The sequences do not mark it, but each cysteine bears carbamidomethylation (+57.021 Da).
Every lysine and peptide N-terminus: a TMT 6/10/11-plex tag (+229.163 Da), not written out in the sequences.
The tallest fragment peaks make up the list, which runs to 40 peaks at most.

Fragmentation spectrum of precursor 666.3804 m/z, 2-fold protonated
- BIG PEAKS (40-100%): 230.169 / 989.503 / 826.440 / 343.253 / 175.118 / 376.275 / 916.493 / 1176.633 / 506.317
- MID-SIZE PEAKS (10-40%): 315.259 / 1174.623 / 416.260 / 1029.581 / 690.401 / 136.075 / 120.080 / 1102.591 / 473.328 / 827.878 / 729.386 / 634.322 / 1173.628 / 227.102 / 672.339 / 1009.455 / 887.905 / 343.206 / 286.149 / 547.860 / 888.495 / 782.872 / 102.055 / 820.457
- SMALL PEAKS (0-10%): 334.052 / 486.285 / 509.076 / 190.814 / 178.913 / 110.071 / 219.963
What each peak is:
mz,ion
175.12,y1 +R
416.26,y3 +LQ
729.39,y6 +SPE
826.44,y7 +P
989.50,y8 +Y
343.25,b1 +I
506.32,b2 +Y
690.40,b4 +PS
916.49,b6 +PE
1029.58,b7 +L
286.15,y2-NH3
315.26,a1
888.50,a6
227.10,internal PE
102.06,E immonium
136.08,Y immonium
230.17,cleaved tag
Sequence: IYPSPELQR (0.99)
Protein's organism: Felis catus

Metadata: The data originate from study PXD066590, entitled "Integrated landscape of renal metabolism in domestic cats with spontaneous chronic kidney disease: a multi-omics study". Taxonomy: Felis catus. Sample conditions: material: kidney cortex. Enzyme used for proteolysis: trypsin. The instrument used was Orbitrap Fusion Lumos.